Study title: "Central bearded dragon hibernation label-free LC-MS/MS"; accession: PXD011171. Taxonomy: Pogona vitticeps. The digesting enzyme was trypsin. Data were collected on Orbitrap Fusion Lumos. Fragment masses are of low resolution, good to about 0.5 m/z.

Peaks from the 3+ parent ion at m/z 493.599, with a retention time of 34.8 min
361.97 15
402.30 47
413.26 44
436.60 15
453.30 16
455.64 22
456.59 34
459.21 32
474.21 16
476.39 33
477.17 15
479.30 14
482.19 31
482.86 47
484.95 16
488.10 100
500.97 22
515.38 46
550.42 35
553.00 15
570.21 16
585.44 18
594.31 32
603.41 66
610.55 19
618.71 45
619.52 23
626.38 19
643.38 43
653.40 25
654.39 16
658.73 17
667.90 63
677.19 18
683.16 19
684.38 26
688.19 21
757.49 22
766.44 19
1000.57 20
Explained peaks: y3 +NIR (402.30); y4 +I (515.38); y5 +Q (643.38); y6 +N (757.49); y8 +DK (1000.57); y8 2+ (500.97); y9 2+ +V (550.42); y10 2+ +H (618.71); y10 3+ (413.26); y12 2+ +GA (683.16); y12 3+ (455.64); b5 (479.30); b6 +D (594.31); b7 2+ +K (361.97); b9 2+ +NQ (482.86); y5-NH3 (626.38)
Leading candidate: NGAHVDKNQINIR, probability 0.99
Molecular formula: C61H103N23O20
Monoisotopic mass: 1477.7750 Da
Matched intensity: 42%
Backbone bonds with an ion: 9 of 12
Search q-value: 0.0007
Source protein: Myosin-binding protein C, slow-type isoform X1 (MYBPC1, A0A6J0U5T7)
Position in protein: 948-960
Protein's organism: Pogona vitticeps
Neutral mass: 1477.775 Da
Residues the ladder does not order: G2-A3, N11-R13